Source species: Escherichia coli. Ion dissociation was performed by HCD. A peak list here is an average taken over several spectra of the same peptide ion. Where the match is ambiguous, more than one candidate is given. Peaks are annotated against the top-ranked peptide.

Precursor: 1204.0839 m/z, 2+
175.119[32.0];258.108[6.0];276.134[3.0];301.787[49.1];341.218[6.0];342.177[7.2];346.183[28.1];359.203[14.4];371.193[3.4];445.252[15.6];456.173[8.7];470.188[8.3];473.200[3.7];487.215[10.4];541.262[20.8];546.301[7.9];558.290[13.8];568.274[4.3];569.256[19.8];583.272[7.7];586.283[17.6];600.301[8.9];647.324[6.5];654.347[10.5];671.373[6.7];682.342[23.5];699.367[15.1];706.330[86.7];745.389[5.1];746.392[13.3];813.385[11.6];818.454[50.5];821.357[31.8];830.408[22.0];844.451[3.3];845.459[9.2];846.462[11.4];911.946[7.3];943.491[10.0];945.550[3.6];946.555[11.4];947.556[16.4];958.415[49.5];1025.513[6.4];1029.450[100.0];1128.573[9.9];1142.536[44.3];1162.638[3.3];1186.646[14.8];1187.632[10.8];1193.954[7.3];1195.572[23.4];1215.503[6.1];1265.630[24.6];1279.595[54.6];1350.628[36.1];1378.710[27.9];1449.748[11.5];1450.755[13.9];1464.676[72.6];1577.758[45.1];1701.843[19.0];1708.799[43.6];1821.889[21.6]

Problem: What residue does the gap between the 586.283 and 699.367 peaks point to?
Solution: Gap 113.084: leucine or isoleucine (L/I), residue mass 113.084.

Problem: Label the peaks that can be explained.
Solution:
175.119	y1
341.218	int(NLL)
346.183	y3
445.252	y4
456.173	b5-NH3
473.200	b5
546.301	y5
558.290	a6
568.274	b6-H2O
569.256	b6-NH3
586.283	b6
671.373	a7
682.342	b7-NH3
699.367	b7
706.330	y6
813.385	b8-NH3
821.357	y7
830.408	b8
943.491	b9
958.415	y8
1029.450	y9
1128.573	b11
1142.536	y10
1195.572	p-NH3++
1265.630	b12
1279.595	y11
1350.628	y12
1378.710	b13
1449.748	b14
1450.755	b14 M+1
1464.676	y13
1577.758	y14
1701.843	b16
1708.799	y15
1821.889	y16

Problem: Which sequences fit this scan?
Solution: VGSDNLLMINAHIAHDC(cam)TVGNR [confident]

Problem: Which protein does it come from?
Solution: Acyl-[acyl-carrier-protein]--UDP-N-acetylglucosamine O-acyltransferase (lpxA, P0A722), residues 111 to 132.

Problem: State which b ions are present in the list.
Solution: b5, b6, b7, b8, b9, b11, b12, b13, b14 and b16.